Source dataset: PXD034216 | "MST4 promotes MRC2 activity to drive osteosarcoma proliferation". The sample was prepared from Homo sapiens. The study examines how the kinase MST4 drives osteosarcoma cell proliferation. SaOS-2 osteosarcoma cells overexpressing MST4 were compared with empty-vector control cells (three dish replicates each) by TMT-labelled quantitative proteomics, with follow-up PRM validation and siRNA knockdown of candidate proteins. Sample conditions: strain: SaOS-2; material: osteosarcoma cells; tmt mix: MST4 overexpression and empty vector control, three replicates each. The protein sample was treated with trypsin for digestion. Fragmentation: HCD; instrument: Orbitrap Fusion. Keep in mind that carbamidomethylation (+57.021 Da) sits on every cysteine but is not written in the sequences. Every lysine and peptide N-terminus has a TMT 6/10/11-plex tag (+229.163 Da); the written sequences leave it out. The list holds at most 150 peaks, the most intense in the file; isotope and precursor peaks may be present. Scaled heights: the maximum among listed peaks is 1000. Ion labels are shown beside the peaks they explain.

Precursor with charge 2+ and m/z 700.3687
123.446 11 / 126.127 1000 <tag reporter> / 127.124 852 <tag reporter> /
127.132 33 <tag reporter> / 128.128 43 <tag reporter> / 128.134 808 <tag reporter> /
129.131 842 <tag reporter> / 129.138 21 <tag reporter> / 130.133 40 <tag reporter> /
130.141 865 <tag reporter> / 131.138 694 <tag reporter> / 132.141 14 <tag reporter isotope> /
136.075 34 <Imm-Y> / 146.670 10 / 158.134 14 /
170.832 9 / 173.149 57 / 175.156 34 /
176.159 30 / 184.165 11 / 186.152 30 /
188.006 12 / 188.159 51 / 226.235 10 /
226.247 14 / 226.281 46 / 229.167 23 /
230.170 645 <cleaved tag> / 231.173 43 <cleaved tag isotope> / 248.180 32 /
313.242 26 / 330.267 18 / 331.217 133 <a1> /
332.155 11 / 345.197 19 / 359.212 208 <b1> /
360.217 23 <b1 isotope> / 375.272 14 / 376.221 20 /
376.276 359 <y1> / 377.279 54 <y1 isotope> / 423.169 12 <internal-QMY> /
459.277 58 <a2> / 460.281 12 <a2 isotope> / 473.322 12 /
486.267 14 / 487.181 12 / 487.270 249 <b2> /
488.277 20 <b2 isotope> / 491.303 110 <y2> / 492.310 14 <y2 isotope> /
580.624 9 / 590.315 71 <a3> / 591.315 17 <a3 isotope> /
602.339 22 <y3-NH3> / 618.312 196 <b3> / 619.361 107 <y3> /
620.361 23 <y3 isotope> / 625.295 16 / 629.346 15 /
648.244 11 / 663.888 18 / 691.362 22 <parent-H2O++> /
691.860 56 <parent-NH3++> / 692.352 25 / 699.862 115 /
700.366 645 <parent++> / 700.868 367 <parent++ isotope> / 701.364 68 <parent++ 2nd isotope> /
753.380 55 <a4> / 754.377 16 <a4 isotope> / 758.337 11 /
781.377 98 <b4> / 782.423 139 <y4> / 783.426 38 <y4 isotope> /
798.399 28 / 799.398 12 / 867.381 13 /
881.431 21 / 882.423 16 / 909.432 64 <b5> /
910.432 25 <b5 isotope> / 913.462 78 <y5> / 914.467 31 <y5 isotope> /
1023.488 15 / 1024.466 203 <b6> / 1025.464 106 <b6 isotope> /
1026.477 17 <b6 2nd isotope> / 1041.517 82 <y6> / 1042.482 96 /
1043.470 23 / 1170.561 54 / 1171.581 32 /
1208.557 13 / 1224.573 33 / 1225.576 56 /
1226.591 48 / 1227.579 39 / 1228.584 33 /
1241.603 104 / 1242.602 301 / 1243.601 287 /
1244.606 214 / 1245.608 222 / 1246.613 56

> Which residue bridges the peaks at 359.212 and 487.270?
The step is 128.058; glutamine (Q) has residue mass 128.059 and matches it.

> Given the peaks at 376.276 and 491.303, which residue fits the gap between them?
The spacing comes out at 115.027. That corresponds to aspartate (D), residue mass 115.027.

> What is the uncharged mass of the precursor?
Multiplying (m/z − 1.00728) by 2 gives a neutral mass of 1398.723 Da.

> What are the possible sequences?
EQMYQDK (99%)

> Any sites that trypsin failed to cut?
No, none.

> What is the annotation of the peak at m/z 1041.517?
The identity of the m/z 1041.517 peak is y6: the last 6 residues (QMYQDK), charge 1+.

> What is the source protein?
Sin3 histone deacetylase corepressor complex component SDS3 (SUDS3, Q9H7L9), residues 70 to 76.

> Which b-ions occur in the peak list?
b1, b2, b3, b4, b5 and b6.